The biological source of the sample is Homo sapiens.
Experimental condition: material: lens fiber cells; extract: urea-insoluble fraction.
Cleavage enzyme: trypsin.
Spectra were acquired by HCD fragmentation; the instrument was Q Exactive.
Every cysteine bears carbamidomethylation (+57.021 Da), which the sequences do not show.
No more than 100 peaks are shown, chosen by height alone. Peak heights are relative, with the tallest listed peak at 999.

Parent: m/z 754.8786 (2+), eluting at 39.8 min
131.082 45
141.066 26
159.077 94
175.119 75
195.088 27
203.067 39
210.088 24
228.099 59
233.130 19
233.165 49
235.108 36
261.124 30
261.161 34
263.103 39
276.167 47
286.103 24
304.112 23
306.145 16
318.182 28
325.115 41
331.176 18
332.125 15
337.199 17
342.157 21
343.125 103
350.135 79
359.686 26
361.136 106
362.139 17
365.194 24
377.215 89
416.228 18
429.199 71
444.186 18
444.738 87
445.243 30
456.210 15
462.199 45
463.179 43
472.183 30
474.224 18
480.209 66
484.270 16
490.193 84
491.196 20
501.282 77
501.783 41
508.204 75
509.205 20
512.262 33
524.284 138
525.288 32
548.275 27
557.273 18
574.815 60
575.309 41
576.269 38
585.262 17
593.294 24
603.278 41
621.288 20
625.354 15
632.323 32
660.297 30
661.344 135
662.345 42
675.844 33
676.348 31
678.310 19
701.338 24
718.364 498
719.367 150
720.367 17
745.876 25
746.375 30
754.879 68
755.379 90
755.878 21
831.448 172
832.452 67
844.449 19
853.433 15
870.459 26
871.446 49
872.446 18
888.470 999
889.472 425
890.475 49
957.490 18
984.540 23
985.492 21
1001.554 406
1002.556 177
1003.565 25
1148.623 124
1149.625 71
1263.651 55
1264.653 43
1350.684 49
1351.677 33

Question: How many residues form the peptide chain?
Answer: 14 residues.

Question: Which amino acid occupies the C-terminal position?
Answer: It is arginine (R).

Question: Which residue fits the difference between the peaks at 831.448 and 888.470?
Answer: The two peaks differ by 57.022; this matches glycine (G), residue mass 57.021.

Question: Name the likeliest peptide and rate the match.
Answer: GTSDFLGLGHFTTR, 99%

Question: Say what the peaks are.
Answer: 888.470 y8; 718.364 y6; 889.472 y8+i; 1001.554 y9; 1002.556 y9+i; 831.448 y7; 719.367 y6+i; 524.284 y4; 661.344 y5; 1148.623 y10; 361.136 b4; 343.125 b4-H2O; 159.077 b2; 755.379 precursor^2+i; 377.215 y3; 444.738 y8^2; 490.193 b5-H2O; 350.135 int(SDF); 501.282 y9^2; 508.204 b5; 175.119 y1; 1149.625 y10+i; 754.879 precursor^2; 832.452 y7+i; 480.209 a5; 574.815 y10^2; 228.099 b3-H2O; 1263.651 y11; 1350.684 y12; 890.475 y8+2i; 233.165 int(FL-CO); 871.446 y8-NH3; 276.167 y2; 131.082 a2; 1264.653 y11+i; 662.345 y5+i; 603.278 b6-H2O; 501.783 y9^2+i; 203.067 int(SD); 263.103 int(DF); 235.108 int(DF-CO); 261.161 int(FL); 1351.677 y12+i; 675.844 y12^2; 525.288 y4+i; 632.323 y11^2; 676.348 y12^2+i; 445.243 y8^2+i; 746.375 precursor-H2O^2+i; 660.297 b7-H2O; 318.182 int(FLG); 195.088 int(GH); 870.459 y8-H2O; 141.066 b2-H2O; 1003.565 y9+2i; 745.876 precursor-H2O^2; 593.294 a6; 701.338 y6-NH3; 365.194 int(GLGH); 755.878 precursor^2+2i; 342.157 int(GHF); 621.288 b6; 509.205 b5+i; 491.196 b5-H2O+i; 678.310 b7; 416.228 y7^2; 872.446 y8-NH3+i; 362.139 b4+i; 720.367 y6+2i; 332.125 int(SDF-H2O)

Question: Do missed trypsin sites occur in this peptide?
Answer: Zero missed sites.

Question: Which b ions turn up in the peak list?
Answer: b2, b4, b5, b6 and b7.

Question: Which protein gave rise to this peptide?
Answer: Lactase-like protein (LCTL, Q6UWM7), residues 334 to 347.

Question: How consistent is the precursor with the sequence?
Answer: By calculation the m/z is 754.8782, which means an error of +0.5 ppm.